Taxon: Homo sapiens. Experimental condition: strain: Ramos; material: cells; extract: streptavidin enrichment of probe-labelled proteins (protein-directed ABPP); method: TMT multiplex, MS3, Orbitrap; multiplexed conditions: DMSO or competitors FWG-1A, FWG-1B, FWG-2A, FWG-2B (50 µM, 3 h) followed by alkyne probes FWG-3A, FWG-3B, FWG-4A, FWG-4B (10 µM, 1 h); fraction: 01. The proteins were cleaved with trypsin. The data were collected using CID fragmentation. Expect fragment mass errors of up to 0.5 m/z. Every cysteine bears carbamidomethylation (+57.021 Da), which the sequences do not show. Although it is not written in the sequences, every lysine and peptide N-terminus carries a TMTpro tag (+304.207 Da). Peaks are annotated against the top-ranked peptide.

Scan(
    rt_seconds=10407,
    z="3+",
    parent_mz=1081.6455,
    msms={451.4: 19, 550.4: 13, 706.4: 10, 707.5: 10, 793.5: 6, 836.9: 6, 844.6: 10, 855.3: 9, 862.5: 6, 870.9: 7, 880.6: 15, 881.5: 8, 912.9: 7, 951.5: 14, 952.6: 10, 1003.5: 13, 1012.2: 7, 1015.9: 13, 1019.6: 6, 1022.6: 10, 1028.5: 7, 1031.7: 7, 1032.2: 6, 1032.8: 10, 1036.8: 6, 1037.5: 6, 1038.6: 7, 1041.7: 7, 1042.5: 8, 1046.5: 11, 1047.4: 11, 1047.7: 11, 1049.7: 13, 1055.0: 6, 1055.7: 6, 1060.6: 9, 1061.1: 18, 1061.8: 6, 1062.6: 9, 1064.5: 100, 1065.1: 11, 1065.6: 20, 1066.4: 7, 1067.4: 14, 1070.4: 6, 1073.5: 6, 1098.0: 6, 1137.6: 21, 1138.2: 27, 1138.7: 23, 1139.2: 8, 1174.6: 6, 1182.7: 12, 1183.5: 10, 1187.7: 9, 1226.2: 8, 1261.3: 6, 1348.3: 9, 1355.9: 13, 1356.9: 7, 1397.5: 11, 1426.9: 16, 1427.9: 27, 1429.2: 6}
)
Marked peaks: 451.4 y1 | 1426.9 b13 | 880.6 y6 | 951.5 y7 | 550.4 y2 | 1355.9 b12 | 1065.1 y20 2+ | 706.4 y4 | 952.6 y7 M+1 | 881.5 y6 M+1 | 1356.9 b12 M+1 | 793.5 y5
Suggested sequence: LSTGPALVAAGLAPAEVVVATVASSGVVK 90%
Mods: only the fixed ones
Chemical formula: C134[13C]14H254N32[15N]4O43
Calculated mass: 3241.9147 Da
Precursor error: +0.0 ppm
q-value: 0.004
Protein match: Myocardin-related transcription factor A (MRTFA, Q969V6)
Protein positions: 415-443
Precursor neutral mass: 3241.915 Da